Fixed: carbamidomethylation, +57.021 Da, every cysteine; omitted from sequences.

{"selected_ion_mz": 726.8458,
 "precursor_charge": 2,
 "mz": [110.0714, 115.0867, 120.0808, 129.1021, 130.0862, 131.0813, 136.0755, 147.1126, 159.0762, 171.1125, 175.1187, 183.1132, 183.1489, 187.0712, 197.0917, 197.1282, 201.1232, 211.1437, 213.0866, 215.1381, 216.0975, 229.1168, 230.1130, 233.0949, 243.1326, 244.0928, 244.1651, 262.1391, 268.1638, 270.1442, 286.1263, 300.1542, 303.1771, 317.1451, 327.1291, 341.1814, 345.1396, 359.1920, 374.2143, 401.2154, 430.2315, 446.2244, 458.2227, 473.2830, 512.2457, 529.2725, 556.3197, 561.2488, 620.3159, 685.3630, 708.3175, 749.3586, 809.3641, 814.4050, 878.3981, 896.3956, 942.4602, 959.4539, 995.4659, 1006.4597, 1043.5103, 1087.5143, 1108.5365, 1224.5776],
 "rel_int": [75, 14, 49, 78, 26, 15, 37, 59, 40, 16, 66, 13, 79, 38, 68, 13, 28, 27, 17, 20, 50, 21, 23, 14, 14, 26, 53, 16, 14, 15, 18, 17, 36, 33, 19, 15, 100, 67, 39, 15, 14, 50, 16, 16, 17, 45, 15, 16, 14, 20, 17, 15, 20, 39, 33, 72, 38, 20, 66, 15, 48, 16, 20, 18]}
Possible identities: {"TGGEIVSTFDSPDK": 0.99}
PTMs: none; Calculated mass: 1451.6780 Da; Precursor error: -0.7 ppm; Matched intensity: 43%; Backbone bonds with an ion: 12 of 13; Protein's organism: Spodoptera frugiperda; Cleavage: one end was not made by the enzyme; Order not shown by the fragments: T1-G2
Fragment ions:
345.1396,b4
129.1021,y1-H2O
896.3956,y8
359.1920,y3
995.4659,y9
147.1126,y1
446.2244,y4
216.0975,b3
120.0808,F immonium
159.0762,b2
317.1451,a4
130.0862,y1-NH3
244.0928,internal-GGE
809.3641,y7
327.1291,b4-H2O
300.1542,internal-GEI
708.3175,y6
458.2227,b5
561.2488,y5
262.1391,y2
341.1814,y3-H2O
131.0813,a2
430.2315,a5

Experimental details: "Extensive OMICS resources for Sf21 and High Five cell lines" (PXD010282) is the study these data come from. The study covers Spodoptera frugiperda and Trichoplusia ni. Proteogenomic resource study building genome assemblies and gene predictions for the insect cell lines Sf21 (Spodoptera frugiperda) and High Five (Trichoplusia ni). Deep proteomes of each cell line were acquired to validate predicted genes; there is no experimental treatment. Sample details: strain: Sf21; material: cells; extract: tryptic peptides, high pH reversed-phase prefractionated; method: MaxQuant Andromeda peak list, HCD FTMS. The proteins underwent trypsin digestion. Charge deconvolution was applied to those fragments whose charge was readable.